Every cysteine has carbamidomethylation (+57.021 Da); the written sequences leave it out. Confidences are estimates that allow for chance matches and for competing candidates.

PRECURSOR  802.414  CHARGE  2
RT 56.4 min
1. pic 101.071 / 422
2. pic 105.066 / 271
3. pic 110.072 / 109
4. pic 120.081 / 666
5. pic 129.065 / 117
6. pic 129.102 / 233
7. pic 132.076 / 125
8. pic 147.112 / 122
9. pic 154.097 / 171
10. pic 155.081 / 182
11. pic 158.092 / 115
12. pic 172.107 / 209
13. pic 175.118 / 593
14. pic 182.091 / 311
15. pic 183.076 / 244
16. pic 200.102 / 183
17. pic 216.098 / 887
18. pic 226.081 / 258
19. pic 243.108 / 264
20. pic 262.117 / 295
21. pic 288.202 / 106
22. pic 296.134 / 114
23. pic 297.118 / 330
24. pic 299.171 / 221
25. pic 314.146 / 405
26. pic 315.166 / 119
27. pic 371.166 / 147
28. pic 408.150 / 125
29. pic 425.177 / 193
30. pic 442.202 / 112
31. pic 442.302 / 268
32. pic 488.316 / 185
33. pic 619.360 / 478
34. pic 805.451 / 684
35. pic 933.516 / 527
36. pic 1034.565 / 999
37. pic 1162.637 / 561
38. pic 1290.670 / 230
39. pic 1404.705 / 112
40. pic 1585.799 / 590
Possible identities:
1) QANQQTQSVMSLLR: 99%
Chemical formula: C65H114N22O23S | Monoisotopic mass: 1602.8148 Da | Share of listed intensity explained: 69% | Bond coverage: 10 of 13 | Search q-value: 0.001 | Specificity: one end was not made by the enzyme | Stretches of unproven order: Q1-A2, S8-V9, S11-L12
Peaks accounted for:
a1 101.071
y1-NH3 158.092
a2 172.107
y1 175.118
b2-H2O 182.091
b2-NH3 183.076
b2 200.102
internal QS 216.098
internal NQ 243.108
y2 288.202
b3-H2O 296.134
b3-NH3 297.118
b3 314.146
internal QSV 315.166
internal NQQ 371.166
b4-NH3 425.177
b4 442.202
y4 488.316
y5 619.360
y7 805.451
y8 933.516
y9 1034.565
y10 1162.637
y11 1290.670
y12 1404.705

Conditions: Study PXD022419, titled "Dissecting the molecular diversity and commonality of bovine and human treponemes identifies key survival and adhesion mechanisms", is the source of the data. Conditions of this sample: material: cell pellet. Peptides were generated by digestion with trypsin. The instrument was Q Exactive.